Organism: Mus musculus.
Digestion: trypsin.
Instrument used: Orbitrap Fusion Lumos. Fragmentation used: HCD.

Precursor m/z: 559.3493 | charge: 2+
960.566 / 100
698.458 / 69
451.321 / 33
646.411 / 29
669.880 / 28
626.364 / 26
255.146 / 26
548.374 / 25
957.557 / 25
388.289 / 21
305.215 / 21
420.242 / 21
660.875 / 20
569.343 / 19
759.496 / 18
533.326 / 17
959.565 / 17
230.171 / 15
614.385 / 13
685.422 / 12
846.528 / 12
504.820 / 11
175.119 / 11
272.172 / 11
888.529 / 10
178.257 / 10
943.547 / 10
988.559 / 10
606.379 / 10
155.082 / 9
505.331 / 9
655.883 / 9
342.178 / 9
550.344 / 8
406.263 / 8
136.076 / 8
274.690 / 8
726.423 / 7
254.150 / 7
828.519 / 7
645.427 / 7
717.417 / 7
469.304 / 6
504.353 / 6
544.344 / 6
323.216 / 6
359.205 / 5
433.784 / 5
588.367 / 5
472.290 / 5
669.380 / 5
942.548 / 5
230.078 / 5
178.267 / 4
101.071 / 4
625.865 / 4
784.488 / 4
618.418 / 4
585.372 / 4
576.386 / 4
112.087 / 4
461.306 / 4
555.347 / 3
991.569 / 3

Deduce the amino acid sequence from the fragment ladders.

For the precursor at m/z 559.3493 in charge state 2+, the neutral mass is 1116.684 Da.

The y ions, taken from the C-terminus, build up from water plus a proton (19.018):
y1 175.119: +156.101 = R
y2 272.172: +97.053 = P
y3 359.205: +87.033 = S
y4 472.290: +113.085 = L/I
y5 585.372: +113.082 = L/I
y6 698.458: +113.086 = L/I
Delta (MH+ - last y): 419.23 = D with the terminal +304.21

b series (read from the N-terminus; start 1.007, a proton):
b1 420.242: +419.235 = D with the terminal +304.21
b2 533.326: +113.084 = L/I
b3 646.411: +113.085 = L/I
b4 759.496: +113.085 = L/I
b5 846.528: +87.032 = S
Whole peptide (MH+, less water) minus the last b ion: 253.15 = possibly P + R (order not shown)

The peptide in the match is [TMTpro]-DLILSPR, at 1116.683 Da by calculation. Note that the steps do not separate L from I.

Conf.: confident
Fragment matches: 175.119: y1; 272.172: y2; 359.205: y3; 472.290: y4; 585.372: y5; 698.458: y6; 420.242: b1; 533.326: b2; 646.411: b3; 759.496: b4; 846.528: b5; 255.146: y2-NH3; 342.178: y3-NH3; 828.519: b5-H2O; 505.331: a2; 618.418: a3; 550.344: precursor-H2O++; 112.087: imm R-NH3; 305.215: whole tag